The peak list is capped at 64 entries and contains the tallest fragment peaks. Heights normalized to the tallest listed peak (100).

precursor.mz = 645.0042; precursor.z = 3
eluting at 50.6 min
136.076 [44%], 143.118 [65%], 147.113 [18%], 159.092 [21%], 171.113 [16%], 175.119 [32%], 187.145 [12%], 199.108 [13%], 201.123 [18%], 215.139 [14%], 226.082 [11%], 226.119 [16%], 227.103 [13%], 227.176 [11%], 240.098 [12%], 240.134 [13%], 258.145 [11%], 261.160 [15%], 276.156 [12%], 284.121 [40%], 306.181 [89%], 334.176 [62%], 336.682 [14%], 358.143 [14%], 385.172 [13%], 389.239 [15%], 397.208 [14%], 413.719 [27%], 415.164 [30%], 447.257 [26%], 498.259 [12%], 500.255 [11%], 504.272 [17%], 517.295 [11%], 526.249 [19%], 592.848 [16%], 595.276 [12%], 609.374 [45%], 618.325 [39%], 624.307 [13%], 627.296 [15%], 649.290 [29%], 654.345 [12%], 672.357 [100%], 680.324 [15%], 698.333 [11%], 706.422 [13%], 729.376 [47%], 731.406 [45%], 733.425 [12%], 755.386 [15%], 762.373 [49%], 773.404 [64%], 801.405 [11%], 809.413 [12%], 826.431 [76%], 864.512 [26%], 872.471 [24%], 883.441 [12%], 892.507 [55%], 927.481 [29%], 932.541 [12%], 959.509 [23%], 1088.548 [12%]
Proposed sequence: (cam)-LYIGNLNESVTPADLEK
Confidence: strong
Runners-up: none
Calculated monoisotopic mass: 1931.9840 Da | Error: +3.5 ppm | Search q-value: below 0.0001 | Protein match: Insulin-like growth factor 2 mRNA-binding protein 1 (IGF2BP1, Q9NZI8) | Position in protein: 4-20 | Order not fixed by the main ion series: G4-N5, P12-D14
Annotation: Y immonium at 136.076; a1 at 143.118; y1 at 147.113; b1 at 171.113; int TP at 199.108; int VT at 201.123; y2-H2O at 258.145; y2 at 276.156; a2 at 306.181; b2 at 334.176; y6²⁺ at 336.682; int TPAD at 385.172; y3 at 389.239; int PADL at 397.208; b3 at 447.257; int PADLE at 526.249; b5 at 618.325; y6-H2O at 654.345; y6 at 672.357; b6 at 731.406; y7 at 773.404; y8 at 872.471; y9 at 959.509; y10 at 1088.548

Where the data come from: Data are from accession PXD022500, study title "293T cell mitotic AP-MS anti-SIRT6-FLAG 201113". The sample material stems from Homo sapiens. Sample conditions: strain: HEK293T; material: cells; treatment: paclitaxel (mitotic arrest); time: mitosis; medium: DMEM with 10% fetal bovine serum; extract: anti-FLAG immunoprecipitation, in-gel digest. The protease used was trypsin. The peptide ions were fragmented by HCD; the mass spectrometer was Q Exactive HF.